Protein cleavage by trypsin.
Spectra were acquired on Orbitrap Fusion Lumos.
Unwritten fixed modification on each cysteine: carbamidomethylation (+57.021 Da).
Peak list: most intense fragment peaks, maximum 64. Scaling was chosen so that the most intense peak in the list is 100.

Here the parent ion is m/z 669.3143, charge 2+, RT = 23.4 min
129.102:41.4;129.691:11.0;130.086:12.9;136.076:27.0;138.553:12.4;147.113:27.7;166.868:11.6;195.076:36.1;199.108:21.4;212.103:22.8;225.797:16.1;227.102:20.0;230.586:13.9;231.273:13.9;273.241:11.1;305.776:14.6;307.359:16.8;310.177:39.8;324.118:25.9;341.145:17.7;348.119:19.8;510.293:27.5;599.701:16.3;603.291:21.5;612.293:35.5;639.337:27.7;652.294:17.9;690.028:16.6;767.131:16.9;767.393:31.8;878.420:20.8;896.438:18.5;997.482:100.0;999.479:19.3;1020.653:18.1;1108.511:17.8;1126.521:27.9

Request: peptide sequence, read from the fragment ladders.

The uncharged mass of the precursor at m/z 669.3143 (2+) is 1336.614 Da.

y series from the C-terminal end, starting value H2O + H+ (19.018):
y1 147.113: +128.095 = K
y2 310.177: +163.064 = Y
y4 510.293: +200.116 = maybe L/I + S, or T + V; order not shown
y5 639.337: +129.044 = E
y6 767.393: +128.056 = Q
y7 896.438: +129.045 = E
y8 997.482: +101.044 = T
y9 1126.521: +129.039 = E
Gap from the last y ion to MH+: 211.10 = maybe N + P; order not shown

b series from the N-terminal end, starting value H+ (1.007):
b2 212.103: +211.096 = maybe N + P; order not shown
b3 341.145: +129.042 = E

Reading, N- to C-terminus: [gap 211.096]ETEQE[gap 200.116]YK (unresolved stretches are given as masses).

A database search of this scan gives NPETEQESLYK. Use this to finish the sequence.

NP accounts for the 211.096 gap (calc. 211.096).
SL accounts for the 200.116 gap (calc. 200.116).
The whole peptide comes to 1336.615 Da, against 1336.614 measured.

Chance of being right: 99%
Peaks accounted for: {"129.102": "y(1)-H2O+", "130.086": "y(1)-NH3+", "136.076": "imm Y", "147.113": "y(1)+", "195.076": "b(2)-NH3+", "199.108": "internal PE-CO", "212.103": "b(2)+", "227.102": "internal PE", "310.177": "y(2)+", "324.118": "b(3)-NH3+", "341.145": "b(3)+", "510.293": "y(4)+", "603.291": "y(10)-H2O++", "612.293": "y(10)++", "639.337": "y(5)+", "767.393": "y(6)+", "878.420": "y(7)-H2O+", "896.438": "y(7)+", "997.482": "y(8)+", "1108.511": "y(9)-H2O+", "1126.521": "y(9)+"}